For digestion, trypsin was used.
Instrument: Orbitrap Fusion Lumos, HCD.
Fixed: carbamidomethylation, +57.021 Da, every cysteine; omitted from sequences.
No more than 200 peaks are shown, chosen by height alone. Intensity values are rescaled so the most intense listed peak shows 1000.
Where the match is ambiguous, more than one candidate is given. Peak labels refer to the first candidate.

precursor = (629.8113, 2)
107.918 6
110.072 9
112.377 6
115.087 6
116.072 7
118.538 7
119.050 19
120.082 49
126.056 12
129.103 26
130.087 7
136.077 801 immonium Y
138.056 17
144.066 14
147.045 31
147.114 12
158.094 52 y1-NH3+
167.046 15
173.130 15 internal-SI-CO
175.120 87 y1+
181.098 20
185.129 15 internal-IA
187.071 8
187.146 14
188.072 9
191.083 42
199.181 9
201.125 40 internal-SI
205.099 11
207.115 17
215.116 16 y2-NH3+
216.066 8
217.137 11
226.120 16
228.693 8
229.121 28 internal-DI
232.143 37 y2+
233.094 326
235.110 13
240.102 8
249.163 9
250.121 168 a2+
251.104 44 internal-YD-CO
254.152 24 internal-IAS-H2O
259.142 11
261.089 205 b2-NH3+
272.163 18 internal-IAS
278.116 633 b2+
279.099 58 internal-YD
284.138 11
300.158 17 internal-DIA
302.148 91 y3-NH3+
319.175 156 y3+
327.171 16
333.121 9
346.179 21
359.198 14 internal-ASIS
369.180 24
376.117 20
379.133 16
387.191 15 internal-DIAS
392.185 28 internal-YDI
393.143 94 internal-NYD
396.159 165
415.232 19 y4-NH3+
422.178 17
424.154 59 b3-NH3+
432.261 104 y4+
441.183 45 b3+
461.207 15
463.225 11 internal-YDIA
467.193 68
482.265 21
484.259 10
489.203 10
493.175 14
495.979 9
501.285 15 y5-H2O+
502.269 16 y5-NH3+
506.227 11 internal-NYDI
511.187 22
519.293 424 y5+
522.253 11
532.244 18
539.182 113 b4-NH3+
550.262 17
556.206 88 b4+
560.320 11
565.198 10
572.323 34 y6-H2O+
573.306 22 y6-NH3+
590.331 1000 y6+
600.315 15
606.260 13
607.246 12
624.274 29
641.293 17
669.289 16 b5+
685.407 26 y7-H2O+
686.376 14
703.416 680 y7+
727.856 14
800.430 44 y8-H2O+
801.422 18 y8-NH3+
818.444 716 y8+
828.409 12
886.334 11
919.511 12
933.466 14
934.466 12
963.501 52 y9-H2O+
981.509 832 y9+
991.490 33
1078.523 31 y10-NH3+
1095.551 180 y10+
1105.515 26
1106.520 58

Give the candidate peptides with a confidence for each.
YNYDIASISGR (prob. 99%)

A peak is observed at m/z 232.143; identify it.
The peak at m/z 232.143 is the ion y2+, which here means the last 2 residues (GR), charge 1+.